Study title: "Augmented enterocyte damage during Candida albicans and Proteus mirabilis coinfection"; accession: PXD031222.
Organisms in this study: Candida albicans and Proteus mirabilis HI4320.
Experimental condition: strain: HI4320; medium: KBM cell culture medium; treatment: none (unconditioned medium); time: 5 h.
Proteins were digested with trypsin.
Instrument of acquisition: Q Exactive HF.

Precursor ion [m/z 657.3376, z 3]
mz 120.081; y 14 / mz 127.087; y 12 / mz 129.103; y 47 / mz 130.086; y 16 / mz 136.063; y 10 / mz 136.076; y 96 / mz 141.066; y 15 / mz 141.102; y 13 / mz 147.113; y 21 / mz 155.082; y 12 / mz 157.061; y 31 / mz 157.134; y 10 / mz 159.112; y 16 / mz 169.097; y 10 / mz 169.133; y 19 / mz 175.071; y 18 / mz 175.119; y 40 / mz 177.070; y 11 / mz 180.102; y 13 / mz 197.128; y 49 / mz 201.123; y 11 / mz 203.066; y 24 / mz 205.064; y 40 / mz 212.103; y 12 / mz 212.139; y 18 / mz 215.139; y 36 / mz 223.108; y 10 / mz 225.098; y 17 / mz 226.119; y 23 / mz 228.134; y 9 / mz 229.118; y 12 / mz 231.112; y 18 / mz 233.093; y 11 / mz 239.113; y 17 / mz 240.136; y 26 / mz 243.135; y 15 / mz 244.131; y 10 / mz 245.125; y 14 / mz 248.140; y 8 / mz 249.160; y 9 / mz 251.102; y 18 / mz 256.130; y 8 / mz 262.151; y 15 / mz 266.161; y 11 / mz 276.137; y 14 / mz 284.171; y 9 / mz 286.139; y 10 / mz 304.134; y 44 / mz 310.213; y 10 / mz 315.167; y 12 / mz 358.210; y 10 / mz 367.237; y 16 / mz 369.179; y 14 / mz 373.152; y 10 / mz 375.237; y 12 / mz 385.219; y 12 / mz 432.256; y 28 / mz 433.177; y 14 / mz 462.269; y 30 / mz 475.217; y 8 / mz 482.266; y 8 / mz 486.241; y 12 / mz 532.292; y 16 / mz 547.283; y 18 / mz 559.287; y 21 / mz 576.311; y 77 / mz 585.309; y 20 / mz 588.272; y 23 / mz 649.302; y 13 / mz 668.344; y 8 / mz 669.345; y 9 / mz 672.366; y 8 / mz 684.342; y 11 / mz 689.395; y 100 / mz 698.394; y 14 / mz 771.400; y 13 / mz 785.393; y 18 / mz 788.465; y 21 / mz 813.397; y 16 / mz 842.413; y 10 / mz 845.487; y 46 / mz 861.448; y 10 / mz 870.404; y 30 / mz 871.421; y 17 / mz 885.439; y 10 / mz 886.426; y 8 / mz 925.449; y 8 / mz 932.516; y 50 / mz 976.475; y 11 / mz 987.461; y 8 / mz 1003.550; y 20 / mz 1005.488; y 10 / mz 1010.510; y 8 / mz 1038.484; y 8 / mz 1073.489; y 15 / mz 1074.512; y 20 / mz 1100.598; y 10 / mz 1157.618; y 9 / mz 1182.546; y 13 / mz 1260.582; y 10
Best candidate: SDTQRPQGPASGVLNSLSR
Match probability: 99%
Close rivals: none found
Calculated monoisotopic mass: 1968.9977 Da
Precursor mass error: -3.4 ppm
Intensity explained: 37%
Bonds covered: 14 of 18
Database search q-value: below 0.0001
Protein: Membrane protein (PMI3698, B4EXP8)
Organism: Proteus mirabilis
Observed mass: 1968.991 Da
Residues whose order the peaks leave open: S1-D2, T3-R5, P6-Q7
Assigned peaks:
175.071 → a2
175.119 → y1
203.066 → b2
226.119 → internal-GPA
244.131 → internal-SGV
245.125 → y2-NH3
256.130 → internal-PAS
262.151 → y2
315.167 → internal-LNS
358.210 → y3-NH3
375.237 → y3
462.269 → y4
559.287 → y5-NH3
576.311 → y5
588.272 → b5
672.366 → y6-NH3
689.395 → y6
785.393 → a7
788.465 → y7
813.397 → b7
842.413 → a8
845.487 → y8
870.404 → b8
932.516 → y9
1003.550 → y10
1038.484 → b10
1100.598 → y11
1157.618 → y12
1182.546 → b12
Apparently also in the isolation window: M(+15.99)GVEIYSVSTDTHFTHK, 3+, precursor 656.64. Ions: y1 147.113, b2 205.064, y2 284.171, b3 304.134, y3 385.219, b4 433.177, y4 532.292, y5 669.345